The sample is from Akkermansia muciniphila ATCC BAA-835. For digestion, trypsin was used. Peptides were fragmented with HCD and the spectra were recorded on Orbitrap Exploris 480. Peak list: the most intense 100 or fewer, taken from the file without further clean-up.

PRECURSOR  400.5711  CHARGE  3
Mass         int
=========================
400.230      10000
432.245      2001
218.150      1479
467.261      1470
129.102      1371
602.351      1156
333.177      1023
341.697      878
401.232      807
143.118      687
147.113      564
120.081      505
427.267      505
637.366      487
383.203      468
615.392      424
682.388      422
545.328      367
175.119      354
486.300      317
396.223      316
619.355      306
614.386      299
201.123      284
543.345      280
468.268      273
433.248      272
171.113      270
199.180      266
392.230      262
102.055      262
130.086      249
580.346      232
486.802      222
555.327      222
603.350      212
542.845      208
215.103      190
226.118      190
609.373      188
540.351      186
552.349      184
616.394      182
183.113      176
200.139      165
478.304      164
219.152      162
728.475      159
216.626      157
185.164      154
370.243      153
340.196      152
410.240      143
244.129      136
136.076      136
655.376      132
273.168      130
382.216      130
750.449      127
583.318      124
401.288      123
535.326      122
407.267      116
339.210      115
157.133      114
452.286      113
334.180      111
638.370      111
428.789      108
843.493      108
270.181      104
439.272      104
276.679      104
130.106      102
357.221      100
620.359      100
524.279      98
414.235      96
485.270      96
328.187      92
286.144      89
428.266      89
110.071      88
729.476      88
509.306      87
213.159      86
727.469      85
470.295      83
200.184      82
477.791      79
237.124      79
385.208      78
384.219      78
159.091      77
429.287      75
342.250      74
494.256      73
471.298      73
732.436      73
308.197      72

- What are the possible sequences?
  EVKAGLGLVDAK - 99%

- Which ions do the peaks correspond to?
  y1+ at 147.11 | y2+ at 218.15 | y3+ at 333.18 | y4+ at 432.25 | y4++ at 216.63 | y5+ at 545.33 | y5++ at 273.17 | y6+ at 602.35 | y9+ at 843.49 | y10++ at 486.30 | b5+ at 485.27 | b7+ at 655.38 | y1-H2O+ at 129.10 | y1-NH3+ at 130.09 | y2-H2O+ at 200.14 | y4-H2O+ at 414.24 | b4-H2O+ at 410.24 | b5-H2O+ at 467.26 | b6-H2O+ at 580.35 | b7-H2O+ at 637.37 | b8-H2O+ at 750.45 | a1+ at 102.06 | a2+ at 201.12 | int. GL-CO at 143.12 | int. GL at 171.11 | int. LV-CO at 185.16 | int. LV at 213.16 | int. VD at 215.10 | int. GLV at 270.18 | int. LVD at 328.19 | int. KAGL at 370.24 | int. GLVD at 385.21 | y1-H2O+ 13C at 130.11 | y2+ 13C at 219.15 | y3+ 13C at 334.18 | y4+ 13C at 433.25 | b5-H2O+ 13C at 468.27 | y10++ 13C at 486.80 | y6+ 13C at 603.35 | b7-H2O+ 13C at 638.37

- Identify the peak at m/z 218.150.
  The ion at m/z 218.150 is y2+, corresponding to the last 2 residues (AK), charge 1+.

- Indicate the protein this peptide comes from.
  Large ribosomal subunit protein bL12 (rplL, B2UQY3), residues 77 to 88.

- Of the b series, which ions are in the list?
  b5 and b7.

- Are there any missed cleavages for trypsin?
  The peptide has 1, after K3.